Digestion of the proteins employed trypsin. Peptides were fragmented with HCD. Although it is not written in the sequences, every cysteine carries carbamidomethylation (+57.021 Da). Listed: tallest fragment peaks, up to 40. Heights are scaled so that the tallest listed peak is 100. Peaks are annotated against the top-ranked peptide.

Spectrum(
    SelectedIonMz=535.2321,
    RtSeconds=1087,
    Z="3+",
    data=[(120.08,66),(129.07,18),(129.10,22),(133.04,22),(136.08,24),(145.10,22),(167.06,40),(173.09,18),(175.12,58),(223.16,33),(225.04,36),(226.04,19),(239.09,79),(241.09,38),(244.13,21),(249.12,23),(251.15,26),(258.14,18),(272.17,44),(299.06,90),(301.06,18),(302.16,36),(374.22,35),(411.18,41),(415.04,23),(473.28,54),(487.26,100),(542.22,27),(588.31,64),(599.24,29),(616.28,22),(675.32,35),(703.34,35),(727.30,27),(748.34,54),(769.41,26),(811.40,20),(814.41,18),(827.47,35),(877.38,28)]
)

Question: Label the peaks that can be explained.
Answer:
ion	m/z
y1 +R	175.12
y3 +QA	374.22
y4 +V	473.28
y5 +D	588.31
y6 +C	748.34
y7 +E	877.38
b2 +HI	251.15
b3 +C	411.18
b4 +M	542.22
b5 +G	599.24
b6 +Q	727.30
a2	223.16
immonium C(cam)	133.04

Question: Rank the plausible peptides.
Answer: HICMGQECDVQAR (confidence 0.99)